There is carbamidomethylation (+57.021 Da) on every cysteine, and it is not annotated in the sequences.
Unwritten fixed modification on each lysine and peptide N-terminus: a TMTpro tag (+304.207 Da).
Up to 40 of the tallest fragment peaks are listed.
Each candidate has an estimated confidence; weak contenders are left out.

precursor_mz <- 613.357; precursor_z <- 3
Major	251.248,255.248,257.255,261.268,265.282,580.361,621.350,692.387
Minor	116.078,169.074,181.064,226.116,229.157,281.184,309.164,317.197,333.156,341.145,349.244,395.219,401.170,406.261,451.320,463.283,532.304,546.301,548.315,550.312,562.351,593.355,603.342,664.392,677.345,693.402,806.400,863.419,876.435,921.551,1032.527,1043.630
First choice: TGSAAPQDLLEK
Confidence: secure, 99%
Modified residues: only the fixed ones
Elemental formula: C68[13C]14H138N16[15N]4O26
Intensity explained: 35%
Bonds covered: 9 of 11
Order taken from the database: P6-Q7
Ion assignments: 341.145 = internal PQD, 406.261 = b1, 451.320 = y1, 463.283 = b2, 532.304 = b3-H2O, 550.312 = b3, 562.351 = y2-H2O, 580.361 = y2, 593.355 = a4, 603.342 = b4-H2O, 621.350 = b4, 664.392 = a5, 692.387 = b5, 921.551 = y5, 1032.527 = b8
Likely co-fragmented peptide: GWEEGVAQMSVGQR, charge 3, m/z 613.31; its peaks: 546.301 = y5, 548.315 = b2, 806.400 = b4, 863.419 = b5, 876.435 = y8

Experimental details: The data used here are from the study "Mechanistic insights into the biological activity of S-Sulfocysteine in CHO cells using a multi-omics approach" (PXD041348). Material from Cricetulus griseus was analysed. Experimental condition: run type: fraction series; strain: CHO-K1 GS; material: cells; extract: tryptic peptides, high pH reversed-phase fraction; fraction: fraction 2. Proteolysis: trypsin. The instrument was timsTOF Pro.